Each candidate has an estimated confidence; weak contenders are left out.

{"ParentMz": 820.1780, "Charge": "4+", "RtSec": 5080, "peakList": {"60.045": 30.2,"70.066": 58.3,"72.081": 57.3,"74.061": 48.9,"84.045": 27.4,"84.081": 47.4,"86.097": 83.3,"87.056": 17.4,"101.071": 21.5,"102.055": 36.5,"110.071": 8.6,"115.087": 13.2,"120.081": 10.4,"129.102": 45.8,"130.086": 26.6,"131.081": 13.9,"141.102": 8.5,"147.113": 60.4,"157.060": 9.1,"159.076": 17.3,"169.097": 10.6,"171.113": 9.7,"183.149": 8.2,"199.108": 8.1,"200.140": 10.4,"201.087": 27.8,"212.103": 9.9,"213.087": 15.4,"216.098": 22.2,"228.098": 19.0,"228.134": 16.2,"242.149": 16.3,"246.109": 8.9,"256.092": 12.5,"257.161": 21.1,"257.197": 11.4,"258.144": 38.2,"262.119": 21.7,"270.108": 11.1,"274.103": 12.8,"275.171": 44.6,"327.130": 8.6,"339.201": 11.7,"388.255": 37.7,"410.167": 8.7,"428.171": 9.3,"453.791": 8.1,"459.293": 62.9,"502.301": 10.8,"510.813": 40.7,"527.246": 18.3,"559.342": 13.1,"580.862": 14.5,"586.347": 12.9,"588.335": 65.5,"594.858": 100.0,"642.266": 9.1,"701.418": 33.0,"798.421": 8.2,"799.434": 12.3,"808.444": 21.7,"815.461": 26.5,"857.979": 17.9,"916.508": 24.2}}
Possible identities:
#1 KKPTPIQLNPAPDGSAVN(deam)GTSSAETNLEALQK	90%
Mass error: -0.3 ppm
Intensity explained: 92%
Protein's organism: Homo sapiens
Measured neutral mass: 3276.683 Da
Residues the ladder does not order: P3-L8, P12-A16, N18-E24
Annotation:
60.045: immonium S
70.066: immonium P
72.081: immonium V
74.061: y1++
84.045: immonium E-H2O
84.081: immonium K-NH3
86.097: immonium L/I
87.056: immonium N
101.071: immonium Q
102.055: immonium E
129.102: b2++
130.086: y1-NH3+
131.081: int(SA-CO)
141.102: int(PA-CO)
147.113: y1+
159.076: int(SA)
169.097: int(PA)
171.113: int(AV)
199.108: int(PT)
200.140: int(LN-CO)
201.087: int(AE)
212.103: int(NP)
213.087: int(PD)
216.098: int(TN)
228.098: int(GTS-H2O)
228.134: int(LN)
242.149: int(IQ)
246.109: int(GTS)
256.092: int(N(deam)GT-H2O)
257.161: y2-H2O+
257.197: b2+
258.144: y2-NH3+
270.108: int(PDG)
274.103: int(N(deam)GT)
275.171: y2+
339.201: int(PIQ)
388.255: y3+
453.791: b8++
459.293: y4+
502.301: b9-NH3++
510.813: b9++
527.246: int(PDGSAV)
559.342: b10++
586.347: b11-NH3++
588.335: y5+
594.858: b11++
701.418: y6+
799.434: b16-H2O++
808.444: b16++
815.461: y7+
857.979: b17++
916.508: y8+

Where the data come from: The sample derives from Homo sapiens. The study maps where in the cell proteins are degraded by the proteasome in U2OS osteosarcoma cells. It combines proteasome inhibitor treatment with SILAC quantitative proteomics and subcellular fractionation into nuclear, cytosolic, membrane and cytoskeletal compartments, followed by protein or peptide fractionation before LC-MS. SILAC-labelled U2OS cells treated with proteasome inhibitor or control; subcellular fractionation (cytosol, nucleus, membrane, cytoskeleton, total lysate); protein/peptide fractionation; trypsin digestion; LC-MS/MS on Q Exactive. The protease used was trypsin. The data were collected using HCD fragmentation.